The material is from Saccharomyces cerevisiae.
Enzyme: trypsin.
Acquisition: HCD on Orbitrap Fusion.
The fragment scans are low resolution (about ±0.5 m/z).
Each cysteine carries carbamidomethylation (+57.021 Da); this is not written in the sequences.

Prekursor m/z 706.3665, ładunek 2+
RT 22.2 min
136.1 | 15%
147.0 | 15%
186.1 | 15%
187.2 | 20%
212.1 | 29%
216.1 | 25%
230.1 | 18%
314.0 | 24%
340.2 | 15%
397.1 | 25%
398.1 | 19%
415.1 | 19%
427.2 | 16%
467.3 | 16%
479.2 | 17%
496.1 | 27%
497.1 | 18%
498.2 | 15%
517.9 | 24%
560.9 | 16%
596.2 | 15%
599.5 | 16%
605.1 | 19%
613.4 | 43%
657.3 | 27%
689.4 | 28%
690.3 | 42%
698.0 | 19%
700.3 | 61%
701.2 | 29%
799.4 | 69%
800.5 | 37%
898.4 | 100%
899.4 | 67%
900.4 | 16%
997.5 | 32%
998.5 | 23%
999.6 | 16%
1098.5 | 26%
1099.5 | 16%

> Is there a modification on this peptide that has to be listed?
Yes: a heavy SILAC label on K15.

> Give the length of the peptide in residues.
Residue count: 15.

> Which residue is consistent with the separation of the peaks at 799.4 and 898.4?
The peaks are 99.0 apart, matching valine (V) with residue mass 99.1.

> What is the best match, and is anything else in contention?
ANQTVVVSGESGAGK(+8.01) - secure

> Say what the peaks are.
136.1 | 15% [?]
147.0 | 15% [?]
186.1 | 15% [b2]
187.2 | 20% [?]
212.1 | 29% [y2]
216.1 | 25% [?]
230.1 | 18% [?]
314.0 | 24% [b3]
340.2 | 15% [y4]
397.1 | 25% [b4-H2O]
398.1 | 19% [?]
415.1 | 19% [b4]
427.2 | 16% [y5]
467.3 | 16% [?]
479.2 | 17% [?]
496.1 | 27% [b5-H2O]
497.1 | 18% [?]
498.2 | 15% [?]
517.9 | 24% [?]
560.9 | 16% [?]
596.2 | 15% [b6-NH3 or y7-NH3]
599.5 | 16% [?]
605.1 | 19% [?]
613.4 | 43% [b6 or y7]
657.3 | 27% [?]
689.4 | 28% [?]
690.3 | 42% [?]
698.0 | 19% [?]
700.3 | 61% [y8]
701.2 | 29% [y8 iso1]
799.4 | 69% [y9]
800.5 | 37% [y9 iso1]
898.4 | 100% [y10]
899.4 | 67% [y10 iso1]
900.4 | 16% [?]
997.5 | 32% [y11]
998.5 | 23% [y11 iso1]
999.6 | 16% [?]
1098.5 | 26% [y12]
1099.5 | 16% [y12 iso1]

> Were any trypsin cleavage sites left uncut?
The peptide contains none.

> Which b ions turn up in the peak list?
b2, b3 and b4.